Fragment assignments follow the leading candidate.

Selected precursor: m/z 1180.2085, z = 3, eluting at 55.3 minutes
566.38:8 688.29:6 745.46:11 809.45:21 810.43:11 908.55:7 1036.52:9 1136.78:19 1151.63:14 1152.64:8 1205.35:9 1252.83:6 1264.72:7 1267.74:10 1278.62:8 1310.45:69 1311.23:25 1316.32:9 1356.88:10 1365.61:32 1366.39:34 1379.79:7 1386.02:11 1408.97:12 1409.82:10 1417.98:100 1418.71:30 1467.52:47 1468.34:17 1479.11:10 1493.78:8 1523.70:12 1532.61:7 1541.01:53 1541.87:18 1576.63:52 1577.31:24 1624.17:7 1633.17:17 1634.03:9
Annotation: 566.38 = y6, 809.45 = y9 +GSV, 908.55 = y10 +V, 1036.52 = y11 +Q, 1151.63 = y12 +D, 1264.72 = y13 +I, 1379.79 = y14 +D, 1493.78 = y15 +N, 1136.78 = y21²⁺, 1205.35 = y22²⁺ +H, 1310.45 = y24²⁺ +PL, 1417.98 = y26²⁺ +SQ, 1467.52 = y27²⁺ +V, 1541.01 = y28²⁺ +F, 1576.63 = y29²⁺ +A, 1633.17 = y30²⁺ +I, 1267.74 = b11, 1316.32 = b22²⁺, 1365.61 = b23²⁺ +V, 1408.97 = y26-H2O²⁺, 1532.61 = y28-NH3²⁺, 688.29 = b6-NH3, 1356.88 = b23-H2O²⁺, 810.43 = y9 13C, 1152.64 = y12 13C
Top candidate: NC[Carbamidomethyl]IAFVSQPLHPYTC[Carbamidomethyl]QENDIDQVGSVAGGSM[Oxidation]K
ID confidence: confident, 99%
Other contenders: nothing close
Formula: C149H232N42O52S3 | Calculated mass: 3537.5963 Da | Matched intensity: 70% | Bonds covered: 16 of 31 | From protein: Alpha-type IP39 (a-IP39, Q65Z39) | Observed mass: 3537.604 Da | Order taken from the database: N1-C2, S7-Q8, P9-L10, P12-E17, G24-V26, A27-K32

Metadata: The biological source of the sample is Euglena gracilis. The digesting enzyme was trypsin. Measured on LTQ Orbitrap Velos (CID). The fragment scans are low resolution (about ±0.5 m/z).